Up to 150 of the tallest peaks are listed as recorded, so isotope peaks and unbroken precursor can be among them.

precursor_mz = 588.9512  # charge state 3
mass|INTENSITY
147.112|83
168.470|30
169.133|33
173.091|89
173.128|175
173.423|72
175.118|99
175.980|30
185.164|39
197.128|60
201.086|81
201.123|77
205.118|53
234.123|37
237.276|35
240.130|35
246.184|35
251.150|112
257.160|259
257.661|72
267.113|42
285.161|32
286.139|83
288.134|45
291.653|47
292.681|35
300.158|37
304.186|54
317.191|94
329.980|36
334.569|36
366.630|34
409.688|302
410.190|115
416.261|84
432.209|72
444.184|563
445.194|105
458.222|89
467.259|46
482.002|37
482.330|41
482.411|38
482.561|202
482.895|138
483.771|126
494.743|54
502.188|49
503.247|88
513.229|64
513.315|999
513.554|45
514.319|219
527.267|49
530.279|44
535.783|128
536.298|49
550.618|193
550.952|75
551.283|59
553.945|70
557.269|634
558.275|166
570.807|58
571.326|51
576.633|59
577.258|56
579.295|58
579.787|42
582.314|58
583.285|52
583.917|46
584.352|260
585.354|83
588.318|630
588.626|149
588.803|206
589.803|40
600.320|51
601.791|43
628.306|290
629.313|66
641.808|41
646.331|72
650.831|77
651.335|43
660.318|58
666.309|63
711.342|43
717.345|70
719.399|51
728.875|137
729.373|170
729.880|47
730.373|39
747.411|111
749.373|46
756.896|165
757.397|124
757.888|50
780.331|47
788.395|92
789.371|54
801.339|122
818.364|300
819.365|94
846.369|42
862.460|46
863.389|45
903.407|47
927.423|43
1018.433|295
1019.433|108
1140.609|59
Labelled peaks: 175.118 is y1 +R, 317.191 is y3 +AA, 416.261 is y4 +V, 513.315 is y5 +P, 257.160 is y5^2, 584.352 is y6 +A, 292.681 is y6^2, 747.411 is y7 +Y, 201.123 is b2 +SL, 660.318 is b6, 717.345 is b7 +G, 903.407 is b9 +AD, 1018.433 is b10 +D, 173.128 is a2, 583.285 is precursor-17^3, 257.661 is y5^2 M+1, 514.319 is y5 M+1, 585.354 is y6 M+1, 1019.433 is b10 M+1
Proposed peptide: SLKTDDGADDYAPVAAR (99%)
Modifications: none | Monoisotopic mass: 1763.8326 Da | Error: -0.5 ppm | Bond coverage: 10 of 16 | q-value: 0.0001 | Source protein: Tetratricopeptide repeat protein (CLOSTASPAR_01073, C0CVS0) | Precursor neutral mass: 1763.832 Da | Order not fixed by the main ion series: S1-L2, K3-D6, A8-D9

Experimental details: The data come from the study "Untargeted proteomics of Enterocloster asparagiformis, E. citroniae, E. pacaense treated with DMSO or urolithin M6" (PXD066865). Digestion: trypsin. Measurements were performed with Orbitrap Fusion as the instrument.